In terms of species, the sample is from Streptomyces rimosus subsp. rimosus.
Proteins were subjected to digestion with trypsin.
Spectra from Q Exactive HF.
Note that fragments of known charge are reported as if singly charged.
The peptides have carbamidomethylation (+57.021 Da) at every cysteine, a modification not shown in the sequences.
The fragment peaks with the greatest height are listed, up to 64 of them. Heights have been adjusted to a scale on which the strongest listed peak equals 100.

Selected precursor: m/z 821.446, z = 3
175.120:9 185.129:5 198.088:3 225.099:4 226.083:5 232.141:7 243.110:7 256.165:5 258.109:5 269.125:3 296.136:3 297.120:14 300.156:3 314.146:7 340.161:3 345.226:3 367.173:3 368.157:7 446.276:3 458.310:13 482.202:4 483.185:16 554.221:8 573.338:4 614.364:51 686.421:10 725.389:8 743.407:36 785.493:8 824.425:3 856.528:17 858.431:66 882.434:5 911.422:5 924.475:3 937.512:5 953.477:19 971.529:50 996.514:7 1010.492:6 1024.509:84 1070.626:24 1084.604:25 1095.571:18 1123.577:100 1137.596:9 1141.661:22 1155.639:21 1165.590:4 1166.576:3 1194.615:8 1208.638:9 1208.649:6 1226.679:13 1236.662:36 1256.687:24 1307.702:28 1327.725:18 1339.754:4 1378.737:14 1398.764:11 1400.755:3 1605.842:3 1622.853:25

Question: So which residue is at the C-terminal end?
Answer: Arginine, written R.

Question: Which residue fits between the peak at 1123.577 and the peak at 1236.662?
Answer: Between the peaks lies a gap of 113.085, matching leucine or isoleucine (L/I), for which the residue mass is 113.084.

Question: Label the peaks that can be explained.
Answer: 175.120 [y1], 185.129 [internal LA], 232.141 [y2], 256.165 [internal LAA], 300.156 [b3], 345.226 [y3], 446.276 [y4], 614.364 [y6], 725.389 [y7-H2O], 743.407 [y7], 858.431 [y8], 882.434 [b8], 953.477 [b9], 996.514 [a10], 1024.509 [b10], 1084.604 [y10], 1123.577 [b11], 1155.639 [y11], 1226.679 [y12], 1236.662 [b12], 1307.702 [b13], 1339.754 [y13], 1378.737 [b14]

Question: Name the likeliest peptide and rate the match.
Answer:
* GEIPRDDVAAVLAALLDEPATIGR (very high)

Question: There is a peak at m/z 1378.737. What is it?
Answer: The ion at m/z 1378.737 is b14, corresponding to the first 14 residues (GEIPRDDVAAVLAA), charge 1+.

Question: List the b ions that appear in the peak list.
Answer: b3, b8, b9, b10, b11, b12, b13 and b14.